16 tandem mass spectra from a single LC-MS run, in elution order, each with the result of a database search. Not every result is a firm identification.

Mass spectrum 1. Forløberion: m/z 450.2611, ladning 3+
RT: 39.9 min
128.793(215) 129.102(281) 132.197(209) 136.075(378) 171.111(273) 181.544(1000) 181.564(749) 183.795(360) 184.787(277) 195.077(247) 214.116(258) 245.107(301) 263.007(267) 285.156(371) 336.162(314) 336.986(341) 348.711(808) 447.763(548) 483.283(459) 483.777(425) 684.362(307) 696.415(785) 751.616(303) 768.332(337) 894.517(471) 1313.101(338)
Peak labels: 696.415 -> y(6) | 348.711 -> y(6)^2+ | 894.517 -> y(8) +PT | 447.763 -> y(8)^2+ | 483.283 -> y(9)^2+ +A | 171.111 -> b(2) +LG | 285.156 -> b(3) +N
Peptide: LGNVAPTPAK(cam)PAR, 0.35
Neutral mass: 1347.761 Da

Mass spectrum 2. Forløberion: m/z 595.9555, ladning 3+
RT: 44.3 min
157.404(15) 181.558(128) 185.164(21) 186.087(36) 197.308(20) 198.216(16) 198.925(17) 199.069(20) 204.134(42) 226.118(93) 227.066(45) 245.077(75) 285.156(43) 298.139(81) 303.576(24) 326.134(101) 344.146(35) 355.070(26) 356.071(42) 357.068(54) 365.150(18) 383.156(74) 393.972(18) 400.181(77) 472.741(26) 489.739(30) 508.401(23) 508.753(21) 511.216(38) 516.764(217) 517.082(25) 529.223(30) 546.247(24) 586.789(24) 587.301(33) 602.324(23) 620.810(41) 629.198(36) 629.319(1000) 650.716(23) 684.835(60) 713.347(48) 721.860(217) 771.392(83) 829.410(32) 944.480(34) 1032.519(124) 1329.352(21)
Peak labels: 204.134 -> y(1) +K(cam) | 1032.519 -> y(8) | 516.764 -> y(8)^2+ | 629.319 -> y(10)^2+ +PQ | 721.860 -> y(12)^2+ +GQ | 771.392 -> y(13)^2+ +V | 245.077 -> b(2) +ED | 344.146 -> b(3) +V | 529.223 -> b(5) +GQ | 620.810 -> y(10)-NH3^2+ | 684.835 -> y(11)-NH3^2+ | 713.347 -> y(12)-NH3^2+ | 227.066 -> b(2)-H2O | 326.134 -> b(3)-H2O | 383.156 -> b(4)-H2O | 511.216 -> b(5)-H2O | 186.087 -> internal-GQ | 226.118 -> internal-QP | 285.156 -> internal-VGQ | 400.181 -> internal-DVGQ
Peptide: EDVGQPQPGRENFQK(cam), 0.35
Neutral mass: 1784.845 Da

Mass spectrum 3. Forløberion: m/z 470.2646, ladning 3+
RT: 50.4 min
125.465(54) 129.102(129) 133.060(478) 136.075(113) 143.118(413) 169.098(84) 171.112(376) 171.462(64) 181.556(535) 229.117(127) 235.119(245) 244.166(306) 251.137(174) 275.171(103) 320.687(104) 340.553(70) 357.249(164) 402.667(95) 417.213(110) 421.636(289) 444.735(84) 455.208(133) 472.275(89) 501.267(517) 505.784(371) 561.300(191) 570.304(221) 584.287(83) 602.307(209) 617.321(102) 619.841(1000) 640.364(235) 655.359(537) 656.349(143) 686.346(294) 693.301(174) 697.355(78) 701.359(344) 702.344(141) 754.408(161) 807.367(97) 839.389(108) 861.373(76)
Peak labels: 244.166 -> y(2) +PK | 357.249 -> y(3) +L | 472.275 -> y(4) +D | 640.364 -> y(6) +PA | 320.687 -> y(6)^2+ | 754.408 -> y(7) +N | 505.784 -> y(9)^2+ +AK(cam) | 570.304 -> y(10)^2+ +E | 619.841 -> y(11)^2+ +V | 655.359 -> y(12)^2+ +A | 171.112 -> b(2) +VA | 129.102 -> y(1)-H2O | 561.300 -> y(10)-H2O^2+ | 143.118 -> a(2) | 169.098 -> internal-PA | 229.117 -> internal-VE
Peptide: VAVEAK(cam)NPADLPK, 0.70
Neutral mass: 1407.772 Da

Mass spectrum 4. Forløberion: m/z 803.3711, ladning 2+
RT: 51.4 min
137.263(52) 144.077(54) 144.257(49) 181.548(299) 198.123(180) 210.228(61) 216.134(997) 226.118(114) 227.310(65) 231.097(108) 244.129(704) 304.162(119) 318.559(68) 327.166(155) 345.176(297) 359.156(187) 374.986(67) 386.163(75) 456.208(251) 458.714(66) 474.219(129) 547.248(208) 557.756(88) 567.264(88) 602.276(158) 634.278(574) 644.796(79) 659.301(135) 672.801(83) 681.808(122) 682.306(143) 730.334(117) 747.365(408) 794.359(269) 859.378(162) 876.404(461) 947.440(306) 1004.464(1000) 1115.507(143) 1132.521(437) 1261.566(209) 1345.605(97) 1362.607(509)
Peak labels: 304.162 -> y(2) +ER | 547.248 -> y(4) +NE | 634.278 -> y(5) +S | 747.365 -> y(6) +L | 876.404 -> y(7) +E | 947.440 -> y(8) +A | 1004.464 -> y(9) +G | 1132.521 -> y(10) +Q | 1261.566 -> y(11) +E | 1362.607 -> y(12) +T | 681.808 -> y(12)^2+ | 244.129 -> b(2) +(cam)-SV | 345.176 -> b(3) +T | 474.219 -> b(4) +E | 602.276 -> b(5) +Q | 659.301 -> b(6) +G | 730.334 -> b(7) +A | 859.378 -> b(8) +E | 557.756 -> y(10)-H2O^2+ | 672.801 -> y(12)-H2O^2+ | 226.118 -> b(2)-H2O | 327.166 -> b(3)-H2O | 456.208 -> b(4)-H2O | 216.134 -> a(2) | 794.359 -> prec-H2O^2+ | 231.097 -> internal-TE | 359.156 -> internal-TEQ | 386.163 -> internal-EQGA | 682.306 -> y(12)^2+ isotope
Peptide: (cam)-SVTEQGAELSNEER, 0.70
Neutral mass: 1604.728 Da

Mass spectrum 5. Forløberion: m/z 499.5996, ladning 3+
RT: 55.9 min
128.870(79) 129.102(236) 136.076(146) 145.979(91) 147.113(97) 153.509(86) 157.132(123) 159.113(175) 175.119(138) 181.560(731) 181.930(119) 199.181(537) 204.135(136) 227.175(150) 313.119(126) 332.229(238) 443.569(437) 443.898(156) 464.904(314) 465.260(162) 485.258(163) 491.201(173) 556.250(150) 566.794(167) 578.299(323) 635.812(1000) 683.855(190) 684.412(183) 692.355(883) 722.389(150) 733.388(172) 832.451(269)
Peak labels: 147.113 -> y(1) +K | 332.229 -> y(2) +K(cam) | 733.388 -> y(6) | 832.451 -> y(7) +V | 485.258 -> y(8)^2+ +H | 578.299 -> y(9)^2+ +W | 635.812 -> y(10)^2+ +D | 692.355 -> y(11)^2+ +L | 227.175 -> b(2) +IL | 129.102 -> y(1)-H2O | 199.181 -> a(2)
Peptide: ILDWHVANTDK(cam)K, 0.70
Neutral mass: 1495.777 Da

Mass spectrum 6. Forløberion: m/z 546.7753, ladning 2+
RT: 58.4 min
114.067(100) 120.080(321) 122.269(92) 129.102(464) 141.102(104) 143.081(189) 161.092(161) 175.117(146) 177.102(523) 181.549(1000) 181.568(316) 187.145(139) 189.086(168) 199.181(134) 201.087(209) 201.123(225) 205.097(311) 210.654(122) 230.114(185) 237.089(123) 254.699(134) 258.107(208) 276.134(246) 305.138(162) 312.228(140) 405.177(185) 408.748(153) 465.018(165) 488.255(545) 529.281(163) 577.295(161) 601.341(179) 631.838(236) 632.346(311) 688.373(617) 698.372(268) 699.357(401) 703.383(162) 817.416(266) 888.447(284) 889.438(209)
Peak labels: 175.117 -> y(1) +R | 488.255 -> y(4) +ANQ | 601.341 -> y(5) +I | 688.373 -> y(6) +S | 817.416 -> y(7) +E | 888.447 -> y(8) +A | 205.097 -> b(2) +GF | 276.134 -> b(3) +A | 405.177 -> b(4) +E | 177.102 -> a(2) | 120.080 -> imm(F)
Peptide: GFAESIANQR, 0.99
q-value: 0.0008
Taxon: Mus musculus
Neutral mass: 1091.536 Da

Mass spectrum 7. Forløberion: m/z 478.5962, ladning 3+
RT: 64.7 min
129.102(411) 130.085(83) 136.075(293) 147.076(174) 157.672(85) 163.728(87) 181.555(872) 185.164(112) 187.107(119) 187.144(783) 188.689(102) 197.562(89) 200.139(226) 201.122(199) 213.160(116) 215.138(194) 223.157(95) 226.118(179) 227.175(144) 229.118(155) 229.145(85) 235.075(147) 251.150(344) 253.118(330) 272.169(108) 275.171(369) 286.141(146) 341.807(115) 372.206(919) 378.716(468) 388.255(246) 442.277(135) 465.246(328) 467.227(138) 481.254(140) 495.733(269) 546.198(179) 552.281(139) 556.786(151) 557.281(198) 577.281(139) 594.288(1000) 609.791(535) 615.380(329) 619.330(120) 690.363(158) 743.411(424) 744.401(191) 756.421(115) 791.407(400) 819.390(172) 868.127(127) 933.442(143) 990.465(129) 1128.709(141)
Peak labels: 147.076 -> y(1) +Q | 275.171 -> y(2) +K | 388.255 -> y(3) +I | 615.380 -> y(5) +NL | 251.150 -> b(2) +HL | 465.246 -> b(4) +VD | 594.288 -> b(5) +E | 933.442 -> b(8) +PQN | 467.227 -> b(8)^2+ | 223.157 -> a(2)
Peptide: HLVDEPQNLIKQ, 0.99
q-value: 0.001
Taxon: Bos taurus
Neutral mass: 1432.767 Da

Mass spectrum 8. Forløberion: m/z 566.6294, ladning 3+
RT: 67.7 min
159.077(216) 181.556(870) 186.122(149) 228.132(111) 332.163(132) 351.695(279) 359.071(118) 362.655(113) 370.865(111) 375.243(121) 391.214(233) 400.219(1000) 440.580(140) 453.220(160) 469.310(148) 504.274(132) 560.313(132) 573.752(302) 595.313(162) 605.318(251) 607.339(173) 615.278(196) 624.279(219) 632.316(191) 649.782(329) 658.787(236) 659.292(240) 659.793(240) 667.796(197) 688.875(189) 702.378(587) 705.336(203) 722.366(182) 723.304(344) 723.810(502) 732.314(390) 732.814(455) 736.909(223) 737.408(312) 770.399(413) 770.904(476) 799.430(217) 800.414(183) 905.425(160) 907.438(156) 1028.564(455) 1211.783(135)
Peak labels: 705.336 -> y(7) | 1028.564 -> y(10) +PLL | 607.339 -> y(11)^2+ +K(cam) | 688.875 -> y(12)^2+ +Y | 770.399 -> y(13)^2+ +Y | 159.077 -> b(2) +SA | 400.219 -> y(4)-H2O | 800.414 -> y(8)-H2O | 632.316 -> b(11)-NH3^2+ | 770.904 -> y(13)^2+ isotope
Peptide: SAYYK(cam)PLLSAEEAAK, 0.40
Neutral mass: 1696.866 Da

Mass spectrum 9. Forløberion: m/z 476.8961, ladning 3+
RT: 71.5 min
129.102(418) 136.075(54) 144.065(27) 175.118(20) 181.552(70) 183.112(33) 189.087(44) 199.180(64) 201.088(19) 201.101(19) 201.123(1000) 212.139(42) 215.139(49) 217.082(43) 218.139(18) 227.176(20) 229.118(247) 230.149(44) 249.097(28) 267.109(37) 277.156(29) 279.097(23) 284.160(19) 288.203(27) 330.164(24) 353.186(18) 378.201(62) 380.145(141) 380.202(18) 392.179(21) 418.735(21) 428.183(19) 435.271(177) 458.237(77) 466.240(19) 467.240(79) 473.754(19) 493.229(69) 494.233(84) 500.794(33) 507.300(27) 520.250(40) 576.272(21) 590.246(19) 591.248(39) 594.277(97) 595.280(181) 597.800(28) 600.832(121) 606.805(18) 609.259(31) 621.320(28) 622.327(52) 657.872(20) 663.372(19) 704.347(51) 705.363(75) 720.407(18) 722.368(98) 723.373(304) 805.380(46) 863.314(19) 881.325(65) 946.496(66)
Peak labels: 175.118 -> y(1) +R | 288.203 -> y(2) +I | 435.271 -> y(3) +F | 218.139 -> y(3)^2+ | 720.407 -> y(6) +DGI | 946.496 -> y(8) +PE | 473.754 -> y(8)^2+ | 606.805 -> y(10)^2+ +EH | 217.082 -> b(2) +DT | 881.325 -> b(8) | 597.800 -> y(10)-H2O^2+ | 863.314 -> b(8)-H2O | 189.087 -> a(2)
Peptide: DTEHPEDGIFIR, 0.90
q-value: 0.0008
Taxon: Mus musculus
Neutral mass: 1427.666 Da

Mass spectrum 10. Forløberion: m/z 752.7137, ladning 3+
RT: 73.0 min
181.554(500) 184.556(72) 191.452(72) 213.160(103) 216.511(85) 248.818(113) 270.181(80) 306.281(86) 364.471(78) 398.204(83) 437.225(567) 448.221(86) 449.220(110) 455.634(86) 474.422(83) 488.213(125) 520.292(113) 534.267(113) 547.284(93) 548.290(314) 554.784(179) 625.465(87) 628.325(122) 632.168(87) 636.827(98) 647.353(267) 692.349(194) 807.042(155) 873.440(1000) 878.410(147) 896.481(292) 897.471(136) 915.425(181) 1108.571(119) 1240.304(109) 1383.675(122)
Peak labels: 534.267 -> y(6) | 647.353 -> y(7) +L | 873.440 -> y(9) +PE | 437.225 -> y(9)^2+ | 896.481 -> b(9) | 1108.571 -> b(11) +PD | 554.784 -> b(11)^2+ | 628.325 -> b(12)^2+ +F | 1383.675 -> b(13) +Q | 692.349 -> b(13)^2+ | 488.213 -> internal-PDFQ
Peptide: VGVK(cam)PVGSDPDFQPELSGAGSR, 0.15; (cam)-VGVKPVGSDPDFQPELSGAGSR, 0.10; VGVKPVGSD(cam)PDFQPELSGAGSR, 0.05
The doubt is over which residue is modified.
Neutral mass: 2255.119 Da

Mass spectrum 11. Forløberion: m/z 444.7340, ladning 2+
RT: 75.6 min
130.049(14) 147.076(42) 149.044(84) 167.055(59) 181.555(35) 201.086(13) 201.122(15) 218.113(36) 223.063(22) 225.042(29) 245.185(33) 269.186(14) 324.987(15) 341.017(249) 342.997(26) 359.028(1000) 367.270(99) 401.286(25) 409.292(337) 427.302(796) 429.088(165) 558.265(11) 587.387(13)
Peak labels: 147.076 -> y(1) +Q | 218.113 -> y(2) +A | 558.265 -> b(6) | 130.049 -> y(1)-NH3 | 201.086 -> y(2)-NH3
Peptide: AC(cam)GVIGIAQ, 0.75
Neutral mass: 887.453 Da

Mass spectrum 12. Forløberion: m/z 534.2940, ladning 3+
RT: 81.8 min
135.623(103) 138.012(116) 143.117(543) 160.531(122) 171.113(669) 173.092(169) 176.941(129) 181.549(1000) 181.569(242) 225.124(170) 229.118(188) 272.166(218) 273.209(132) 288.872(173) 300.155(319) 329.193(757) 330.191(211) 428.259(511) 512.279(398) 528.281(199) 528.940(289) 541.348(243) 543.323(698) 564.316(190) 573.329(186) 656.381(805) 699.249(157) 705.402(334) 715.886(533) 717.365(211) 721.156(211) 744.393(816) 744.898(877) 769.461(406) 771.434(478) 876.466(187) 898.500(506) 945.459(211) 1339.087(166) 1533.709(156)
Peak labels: 543.323 -> y(4) | 272.166 -> y(4)^2+ | 771.434 -> y(6) +DL | 715.886 -> y(12)^2+ | 744.393 -> y(13)^2+ +G | 171.113 -> b(2) +LG | 717.365 -> b(7) | 945.459 -> b(9) +ID | 428.259 -> y(3)-H2O | 564.316 -> y(9)-H2O^2+ | 143.117 -> a(2) | 744.898 -> y(13)^2+ isotope
Peptide: LGGVEFNIDLPNK(cam)K, 0.40; LGGVEFNIDLPNKK(cam), 0.30
The doubt is over which residue is modified.
Neutral mass: 1599.860 Da

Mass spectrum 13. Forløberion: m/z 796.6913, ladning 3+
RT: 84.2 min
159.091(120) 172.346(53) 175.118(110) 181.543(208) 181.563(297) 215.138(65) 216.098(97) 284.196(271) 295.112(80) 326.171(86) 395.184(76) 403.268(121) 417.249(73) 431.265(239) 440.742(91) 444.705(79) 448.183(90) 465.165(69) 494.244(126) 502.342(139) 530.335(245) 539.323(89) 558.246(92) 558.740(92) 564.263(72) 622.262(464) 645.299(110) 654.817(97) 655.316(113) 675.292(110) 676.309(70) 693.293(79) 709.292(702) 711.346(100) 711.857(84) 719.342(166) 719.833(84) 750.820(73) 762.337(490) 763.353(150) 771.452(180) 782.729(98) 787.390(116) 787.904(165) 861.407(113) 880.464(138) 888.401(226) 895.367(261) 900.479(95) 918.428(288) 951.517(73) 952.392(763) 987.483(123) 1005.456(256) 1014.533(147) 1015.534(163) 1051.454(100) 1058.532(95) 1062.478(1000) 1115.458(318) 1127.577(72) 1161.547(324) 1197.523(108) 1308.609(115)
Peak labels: 175.118 -> y(1) +R | 622.262 -> y(5) | 709.292 -> y(6) +S | 895.367 -> y(7) +W | 448.183 -> y(7)^2+ | 952.392 -> y(8) +G | 1115.458 -> y(9) +Y | 750.820 -> y(13)^2+ | 215.138 -> b(2) +LT | 888.401 -> b(8) | 987.483 -> b(9) +V | 1058.532 -> b(10) +A | 1051.454 -> y(9)-CH4SO | 326.171 -> b(3)-H2O | 284.196 -> internal-ALV | 159.091 -> imm(W)
Peptide: LTESP(ox)C(cam)ALVASQYGWSGNM(ox)ER, 0.70
Neutral mass: 2387.052 Da

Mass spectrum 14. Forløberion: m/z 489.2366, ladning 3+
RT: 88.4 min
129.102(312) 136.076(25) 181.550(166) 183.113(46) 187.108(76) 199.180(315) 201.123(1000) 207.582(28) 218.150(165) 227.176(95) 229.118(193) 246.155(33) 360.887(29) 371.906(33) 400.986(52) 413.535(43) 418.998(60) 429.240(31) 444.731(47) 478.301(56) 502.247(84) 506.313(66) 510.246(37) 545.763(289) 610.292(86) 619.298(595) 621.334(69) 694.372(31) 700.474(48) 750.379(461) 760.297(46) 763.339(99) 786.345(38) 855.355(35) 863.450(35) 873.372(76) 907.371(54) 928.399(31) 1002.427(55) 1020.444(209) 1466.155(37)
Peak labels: 218.150 -> y(2) +KA | 478.301 -> y(4) +FL | 694.372 -> y(6) +SE | 444.731 -> y(8)^2+ +GH | 502.247 -> y(9)^2+ +D | 545.763 -> y(10)^2+ +S | 619.298 -> y(11)^2+ +F | 229.118 -> b(2) +DL | 610.292 -> y(11)-H2O^2+ | 201.123 -> a(2)
Peptide: DLFSDGHSEFLKA, 0.99
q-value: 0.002
Taxon: Mus musculus
Neutral mass: 1464.688 Da

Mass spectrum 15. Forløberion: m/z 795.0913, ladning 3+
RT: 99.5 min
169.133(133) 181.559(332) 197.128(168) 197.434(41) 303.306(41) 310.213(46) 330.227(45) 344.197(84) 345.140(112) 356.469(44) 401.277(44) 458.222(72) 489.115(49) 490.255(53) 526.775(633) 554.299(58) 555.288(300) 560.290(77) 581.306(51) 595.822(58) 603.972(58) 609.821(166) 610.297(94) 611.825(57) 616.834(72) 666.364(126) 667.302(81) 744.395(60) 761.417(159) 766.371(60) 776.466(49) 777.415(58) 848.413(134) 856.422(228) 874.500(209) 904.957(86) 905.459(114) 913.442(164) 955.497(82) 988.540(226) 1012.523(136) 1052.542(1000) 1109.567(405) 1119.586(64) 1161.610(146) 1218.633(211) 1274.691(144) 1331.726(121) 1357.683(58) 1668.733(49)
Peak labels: 856.422 -> y(7) | 955.497 -> y(8) +V | 1052.542 -> y(9) +P | 526.775 -> y(9)^2+ | 761.417 -> b(6) | 874.500 -> b(7) +I | 1218.633 -> b(10) +TDQ | 609.821 -> b(10)^2+ | 1331.726 -> b(11) +I | 666.364 -> b(11)^2+ | 344.197 -> y(3)-H2O | 988.540 -> y(9)-CH4SO | 744.395 -> b(6)-NH3 | 169.133 -> internal-PV-CO | 197.128 -> internal-PV | 310.213 -> internal-IPV | 345.140 -> internal-TDQ | 458.222 -> internal-ITDQ
Peptide: VK(cam)DVYVITDQIPVFVTM(ox)SQK, 0.15; (cam)-VKDVYVITDQIPVFVTM(ox)SQK, 0.10; VKD(cam)VYVITDQIPVFVTM(ox)SQK, 0.05
The doubt is over which residue is modified.
Neutral mass: 2382.252 Da

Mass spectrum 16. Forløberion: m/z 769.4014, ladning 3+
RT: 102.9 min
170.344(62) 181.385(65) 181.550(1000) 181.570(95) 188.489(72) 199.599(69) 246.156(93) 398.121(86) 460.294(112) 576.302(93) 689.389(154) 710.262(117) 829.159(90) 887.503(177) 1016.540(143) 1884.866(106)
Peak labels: 246.156 -> y(2) +AR | 460.294 -> y(4) +TI | 887.503 -> y(8) | 1016.540 -> y(9) +E | 576.302 -> b(5) | 689.389 -> b(6) +I
Peptide: LIDAYIIQC(cam)QAEAQEVTIAR picked at isotope +1, 0.90
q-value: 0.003
Taxon: Mus musculus
Neutral mass: 2305.182 Da (M+1 peak)

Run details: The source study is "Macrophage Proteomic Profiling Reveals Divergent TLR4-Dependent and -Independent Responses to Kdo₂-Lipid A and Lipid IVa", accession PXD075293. The specimen is from Mus musculus. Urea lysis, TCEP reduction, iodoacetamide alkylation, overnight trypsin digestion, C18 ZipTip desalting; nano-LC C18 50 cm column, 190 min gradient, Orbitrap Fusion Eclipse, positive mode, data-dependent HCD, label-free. Experimental condition: strain: immortalized bone-marrow-derived macrophages (iBMDM); material: cells; genotype: AOAH knockout; treatment: Pam3CSK4 priming then transfected Kdo2-lipid A (double stimulation); time: 6 h priming then 24 h transfection. The protease here was trypsin. Fragmented by HCD.